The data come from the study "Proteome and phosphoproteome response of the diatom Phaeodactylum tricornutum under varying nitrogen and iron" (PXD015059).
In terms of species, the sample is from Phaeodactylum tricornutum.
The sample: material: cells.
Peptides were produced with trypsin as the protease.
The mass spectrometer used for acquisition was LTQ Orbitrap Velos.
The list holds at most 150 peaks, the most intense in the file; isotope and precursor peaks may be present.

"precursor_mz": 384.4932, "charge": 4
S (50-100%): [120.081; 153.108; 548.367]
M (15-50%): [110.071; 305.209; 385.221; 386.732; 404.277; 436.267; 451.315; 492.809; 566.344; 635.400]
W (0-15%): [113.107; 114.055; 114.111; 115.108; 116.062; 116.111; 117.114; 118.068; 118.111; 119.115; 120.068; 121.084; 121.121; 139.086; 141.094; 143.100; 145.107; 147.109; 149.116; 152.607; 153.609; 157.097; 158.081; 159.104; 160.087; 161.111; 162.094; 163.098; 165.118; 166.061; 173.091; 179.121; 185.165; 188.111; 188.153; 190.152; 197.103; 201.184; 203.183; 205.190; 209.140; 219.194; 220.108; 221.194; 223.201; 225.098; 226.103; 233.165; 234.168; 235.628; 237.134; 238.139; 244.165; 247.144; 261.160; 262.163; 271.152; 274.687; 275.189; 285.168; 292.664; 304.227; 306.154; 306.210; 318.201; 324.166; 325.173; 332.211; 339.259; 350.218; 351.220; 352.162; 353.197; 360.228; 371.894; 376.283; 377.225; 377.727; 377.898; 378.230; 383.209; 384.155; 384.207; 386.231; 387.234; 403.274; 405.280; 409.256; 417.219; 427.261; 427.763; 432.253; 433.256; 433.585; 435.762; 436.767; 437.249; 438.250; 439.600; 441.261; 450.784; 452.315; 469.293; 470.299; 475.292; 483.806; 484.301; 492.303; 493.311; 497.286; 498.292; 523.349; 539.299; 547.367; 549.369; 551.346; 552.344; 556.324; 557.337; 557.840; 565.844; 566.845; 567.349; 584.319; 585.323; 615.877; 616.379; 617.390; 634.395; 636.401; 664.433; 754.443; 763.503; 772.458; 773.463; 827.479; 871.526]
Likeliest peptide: (itraq8)-VFLVHSPK(itraq8) (0.99)
Mods: an iTRAQ 8-plex tag on the N-terminus and an iTRAQ 8-plex tag on K8; Molecular formula: C59[13C]14H119N17[15N]2O16; Monoisotopic mass: 1533.9493 Da; Mass error: -3.6 ppm; Share of listed intensity explained: 62%; Cleavages seen: 7 of 7; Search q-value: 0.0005; Protein match: Large ribosomal subunit protein bL19c (rpl19, A0T0C7); Position in protein: 78-85; Species: Phaeodactylum tricornutum; Residues the ladder does not order: none
Annotation: 451.315 -> y1 +K(itraq8), 548.367 -> y2 +P, 274.687 -> y2(2+), 635.400 -> y3 +S, 318.201 -> y3(2+), 772.458 -> y4 +H, 386.732 -> y4(2+), 871.526 -> y5 +V, 436.267 -> y5(2+), 492.809 -> y6(2+) +L, 566.344 -> y7(2+) +F, 377.898 -> y7(3+), 404.277 -> b1 +(itraq8)-V, 551.346 -> b2 +F, 664.433 -> b3 +L, 763.503 -> b4 +V, 450.784 -> b5(2+) +H, 617.390 -> y3-H2O, 754.443 -> y4-H2O, 377.727 -> y4-H2O(2+), 427.261 -> y5-H2O(2+), 483.806 -> y6-H2O(2+), 484.301 -> y6-NH3(2+), 557.337 -> y7-H2O(2+), 376.283 -> a1, 523.349 -> a2, 197.103 -> int HS-CO, 209.140 -> int VH-CO, 225.098 -> int HS, 233.165 -> int FL-CO, 237.134 -> int VH, 261.160 -> int FL, 306.154 -> int VHS-H2O, 324.166 -> int VHS, 350.218 -> int LVH, 360.228 -> int FLV, 437.249 -> int LVHS, 497.286 -> int FLVH, 110.071 -> immonium H, 305.209 -> intact tag, 113.107 -> reporter ion, 114.111 -> reporter ion, 115.108 -> reporter ion, 116.111 -> reporter ion, 117.114 -> reporter ion, 118.111 -> reporter ion, 119.115 -> reporter ion, 121.121 -> reporter ion, 226.103 -> int HS M+1, 234.168 -> int FL-CO M+1, 238.139 -> int VH M+1, 262.163 -> int FL M+1, 275.189 -> y2(2+) M+1, 306.210 -> intact tag M+1, 351.220 -> int LVH M+1, 378.230 -> y4-H2O(2+) M+1, 387.234 -> y4(2+) M+1, 405.280 -> b1 M+1, 427.763 -> y5-H2O(2+) M+1, 436.767 -> y5(2+) M+1, 438.250 -> int LVHS M+1, 452.315 -> y1 M+1, 493.311 -> y6(2+) M+1, 498.292 -> int FLVH M+1, 549.369 -> y2 M+1, 552.344 -> b2 M+1, 557.840 -> y7-H2O(2+) M+1, 566.845 -> y7(2+) M+1, 567.349 -> y7(2+) M+2, 636.401 -> y3 M+1, 773.463 -> y4 M+1